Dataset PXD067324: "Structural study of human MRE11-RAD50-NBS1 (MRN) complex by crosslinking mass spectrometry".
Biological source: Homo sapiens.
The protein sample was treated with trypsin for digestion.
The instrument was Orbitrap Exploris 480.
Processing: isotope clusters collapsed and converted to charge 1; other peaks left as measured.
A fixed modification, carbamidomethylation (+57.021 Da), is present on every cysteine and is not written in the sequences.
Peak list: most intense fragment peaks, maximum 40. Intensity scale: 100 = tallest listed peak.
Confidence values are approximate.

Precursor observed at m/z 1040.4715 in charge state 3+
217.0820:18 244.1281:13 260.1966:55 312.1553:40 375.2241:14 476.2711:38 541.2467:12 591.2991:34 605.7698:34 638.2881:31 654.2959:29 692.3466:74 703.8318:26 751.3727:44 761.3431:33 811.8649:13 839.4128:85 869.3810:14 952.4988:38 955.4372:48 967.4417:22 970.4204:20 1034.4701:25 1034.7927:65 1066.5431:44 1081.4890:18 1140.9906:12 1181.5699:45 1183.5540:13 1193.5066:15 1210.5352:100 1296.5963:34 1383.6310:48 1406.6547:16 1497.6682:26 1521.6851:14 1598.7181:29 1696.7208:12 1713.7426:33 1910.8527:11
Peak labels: 260.1966 y2, 375.2241 y3, 476.2711 y4, 591.2991 y5, 692.3466 y6, 839.4128 y7, 952.4988 y8, 1066.5431 y9, 1181.5699 y10, 1296.5963 y11, 1383.6310 y12, 1497.6682 y13, 1598.7181 y14, 1713.7426 y15, 955.4372 y17++, 244.1281 b2, 638.2881 b5, 751.3727 b6, 967.4417 b8, 1081.4890 b9, 541.2467 b9++, 1210.5352 b10, 605.7698 b10++, 654.2959 b11++, 1406.6547 b12, 703.8318 b12++, 1521.6851 b13, 761.3431 b13++, 811.8649 b14++, 1140.9906 b20++, 1696.7208 y15-NH3, 1193.5066 b10-NH3, 1034.4701 parent-H2O+++, 1034.7927 parent-NH3+++, 217.0820 int(SE), 312.1553 int(PVD)
Matches:
1. N(+0.98)KEQHLSENEPVDTNSDN(+0.98)NLFTDTDLK, 75%
2. N(+0.98)KEQHLSENEPVDTNSDNN(+0.98)LFTDTDLK, 10%
3. NKEQ(+0.98)HLSENEPVDTNSDN(+0.98)NLFTDTDLK, 5%
The peaks do not settle the modification site.
Protein: Nibrin (NBN, O60934)
Position in protein: 503-529
Organism: Homo sapiens
Observed mass: 3118.393 Da